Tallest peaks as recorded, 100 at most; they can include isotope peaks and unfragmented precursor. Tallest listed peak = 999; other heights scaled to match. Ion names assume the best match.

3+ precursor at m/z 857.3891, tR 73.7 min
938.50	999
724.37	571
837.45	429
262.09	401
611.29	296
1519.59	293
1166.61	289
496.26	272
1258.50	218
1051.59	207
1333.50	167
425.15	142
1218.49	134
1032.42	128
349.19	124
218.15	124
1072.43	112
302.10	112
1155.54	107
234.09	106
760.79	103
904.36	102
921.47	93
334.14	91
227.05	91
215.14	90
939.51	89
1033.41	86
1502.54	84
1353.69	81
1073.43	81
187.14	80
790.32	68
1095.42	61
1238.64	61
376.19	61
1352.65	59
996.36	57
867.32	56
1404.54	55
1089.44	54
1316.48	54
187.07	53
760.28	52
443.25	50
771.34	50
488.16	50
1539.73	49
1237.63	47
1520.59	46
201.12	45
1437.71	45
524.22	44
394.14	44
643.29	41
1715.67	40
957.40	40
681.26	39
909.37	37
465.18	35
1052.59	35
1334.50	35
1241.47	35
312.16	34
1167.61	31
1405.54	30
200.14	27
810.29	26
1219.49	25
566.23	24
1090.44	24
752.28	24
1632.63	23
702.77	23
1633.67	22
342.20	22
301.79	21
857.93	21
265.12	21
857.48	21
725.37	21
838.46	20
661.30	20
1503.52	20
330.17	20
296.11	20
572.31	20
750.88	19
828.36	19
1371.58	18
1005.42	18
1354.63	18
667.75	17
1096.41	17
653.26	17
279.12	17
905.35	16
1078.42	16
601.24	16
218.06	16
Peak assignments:
int IT-28: 187.14
y2-18: 200.14
y2-17: 201.12
int IT: 215.14
y2: 218.15
a2: 234.09
b2: 262.09
int FM: 279.12
int GED: 302.10
int DIT-18: 312.16
int DIT: 330.17
int ILD: 342.20
y3: 349.19
int LDF: 376.19
int DFM: 394.14
b3: 425.15
int DITI: 443.25
int DFMA: 465.18
y4: 496.26
b4: 524.22
y5: 611.29
b5: 653.26
b12^2: 702.77
y6: 724.37
y6 iso1: 725.37
b13^2: 760.28
b6: 790.32
y7: 837.45
y7 iso1: 838.46
b7: 904.36
b7 iso1: 905.35
y8-17: 921.47
y8: 938.50
y8 iso1: 939.51
b8: 1032.42
y9: 1051.59
y9 iso1: 1052.59
b9: 1089.44
b9 iso1: 1090.44
y10: 1166.61
y10 iso1: 1167.61
b10: 1218.49
b10 iso1: 1219.49
b11-17: 1316.48
b11: 1333.50
b11 iso1: 1334.50
b12: 1404.54
b12 iso1: 1405.54
b13-17: 1502.54
b13: 1519.59
b13 iso1: 1520.59
Leading candidate: TC(cam)YVEHNQGEDADITILDFMAK
Probability: 99%
PTMs: carbamidomethylation on C2 | Elemental formula: C110H168N28O39S2 | Error: -0.4 ppm | Bonds covered: 19 of 21 | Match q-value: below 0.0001 | From protein: ABC transporter domain-containing protein (SMACR_09589, A0A8S8ZD37) | Protein positions: 532-553 | Precursor neutral mass: 2569.145 Da | Stretches of unproven order: T1-C2, A21-K22

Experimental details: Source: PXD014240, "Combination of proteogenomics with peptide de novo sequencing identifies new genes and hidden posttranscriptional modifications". Origin (species): Sordaria macrospora. Sample details: strain: R19027 (wild type); genotype: wild type; genome: PRJNA391581; material: mycelium; time: 7 days; medium: BMM liquid medium; method: trypsin digestion, pH 8. Enzyme used for proteolysis: trypsin.